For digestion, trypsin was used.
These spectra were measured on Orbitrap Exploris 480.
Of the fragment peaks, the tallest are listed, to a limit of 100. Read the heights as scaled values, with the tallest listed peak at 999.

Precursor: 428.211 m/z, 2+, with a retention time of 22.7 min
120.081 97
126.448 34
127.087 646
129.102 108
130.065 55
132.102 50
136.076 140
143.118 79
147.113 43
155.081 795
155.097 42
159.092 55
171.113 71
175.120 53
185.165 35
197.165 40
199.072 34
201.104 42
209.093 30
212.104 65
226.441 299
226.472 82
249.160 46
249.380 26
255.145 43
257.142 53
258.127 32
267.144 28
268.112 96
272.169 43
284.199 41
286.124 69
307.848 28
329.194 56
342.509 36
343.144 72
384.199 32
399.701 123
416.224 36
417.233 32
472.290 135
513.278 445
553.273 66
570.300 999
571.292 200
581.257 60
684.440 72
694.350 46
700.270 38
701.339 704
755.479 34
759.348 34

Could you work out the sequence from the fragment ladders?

Neutral precursor mass: 854.407 Da, from m/z 428.211 at charge 2+.

Series: y; read from: C-terminus; start: water plus a proton (19.018):
y1 175.120: +156.102 = R
y2 272.169: +97.049 = P
y3 329.194: +57.025 = G
y4 416.224: +87.030 = S
y5 513.278: +97.054 = P
y6 570.300: +57.022 = G
y7 701.339: +131.039 = M
End of the y ladder to MH+: 154.08 = a gap, perhaps G + P

b ions read from the N-terminal end; the starting point is a proton (1.007):
b2 155.081: +154.074 = a gap, perhaps G + P
b3 286.124: +131.043 = M
b4 343.144: +57.020 = G

Result: <gap 154.074>MGPSGPR, incomplete where a mass is shown.

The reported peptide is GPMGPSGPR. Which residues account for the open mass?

GP accounts for the 154.074 gap (calc. 154.074).
Its calculated mass is 854.407 Da, and the precursor gives 854.407.

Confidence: 99%
Fragment matches: 127.09 is a2 | 155.08 is b2 | 175.12 is y1 | 255.15 is y2-17 | 257.14 is y5^2 | 258.13 is a3 | 268.11 is b3-18 | 272.17 is y2 | 286.12 is b3 | 329.19 is y3 | 343.14 is b4 | 399.70 is y8^2 | 416.22 is y4 | 513.28 is y5 | 553.27 is y6-17 | 570.30 is y6 | 701.34 is y7